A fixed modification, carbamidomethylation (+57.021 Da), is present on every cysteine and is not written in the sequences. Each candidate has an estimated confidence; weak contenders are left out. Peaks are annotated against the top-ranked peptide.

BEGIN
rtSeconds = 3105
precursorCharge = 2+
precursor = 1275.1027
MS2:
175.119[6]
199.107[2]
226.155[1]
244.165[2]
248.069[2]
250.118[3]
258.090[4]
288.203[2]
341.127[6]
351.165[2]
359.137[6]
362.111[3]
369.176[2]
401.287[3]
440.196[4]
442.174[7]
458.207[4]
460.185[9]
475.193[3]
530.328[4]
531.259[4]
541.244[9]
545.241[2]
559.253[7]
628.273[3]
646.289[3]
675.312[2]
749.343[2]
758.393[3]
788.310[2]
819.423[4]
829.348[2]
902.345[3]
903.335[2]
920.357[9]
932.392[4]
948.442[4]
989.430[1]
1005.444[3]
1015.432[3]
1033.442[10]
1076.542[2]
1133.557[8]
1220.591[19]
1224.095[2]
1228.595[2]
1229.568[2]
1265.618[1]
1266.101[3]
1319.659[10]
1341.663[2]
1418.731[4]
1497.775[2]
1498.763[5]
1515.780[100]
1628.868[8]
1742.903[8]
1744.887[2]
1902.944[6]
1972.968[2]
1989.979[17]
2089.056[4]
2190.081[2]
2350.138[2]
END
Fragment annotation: y1 +R = 175.119; y2 +I = 288.203; y3 +I = 401.287; y4 +E = 530.328; y7 +ECE = 948.442; y8 +K = 1076.542; y9 +G = 1133.557; y10 +S = 1220.591; y11 +V = 1319.659; y12 +V = 1418.731; y13 +P = 1515.780; y13++ = 758.393; y14 +I = 1628.868; y15 +N = 1742.903; y16 +C = 1902.944; y17 +S = 1989.979; y19 +TV = 2190.081; y21++ +PC = 1224.095; b2 +TP = 199.107; b3 +C = 359.137; b4 +T = 460.185; b5 +V = 559.253; b6 +S = 646.289; b8 +CN = 920.357; b9 +I = 1033.442; b11 +PV = 1229.568; y13-H2O = 1497.775; y13-NH3 = 1498.763; b3-H2O = 341.127; b4-H2O = 442.174; b5-H2O = 541.244; b6-H2O = 628.273; b7-H2O = 788.310; b8-H2O = 902.345; b8-NH3 = 903.335; b9-H2O = 1015.432; a5 = 531.259; a9 = 1005.444; precursor-NH3++ = 1266.101; int(SC) = 248.069; int(PC) = 258.090; int(SCN) = 362.111; int(PCTV) = 458.207; int(SCNI) = 475.193; int(PCTVS) = 545.241
Proposed peptide: TPCTVSCNIPVVSGKECEEIIR at M+1
Match probability: 90%
Competing matches: none in contention
Modifications: only the fixed ones
Elemental formula: C105H178N30O37S3
Order not shown by the fragments: E16-E18

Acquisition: The biological material was derived from Homo sapiens. Experimental condition: clinical group: rheumatoid arthritis; material: CD56+ NK cells; method: LC-MS/MS Q Exactive. Proteins were proteolysed with trypsin. Spectra were acquired by HCD fragmentation.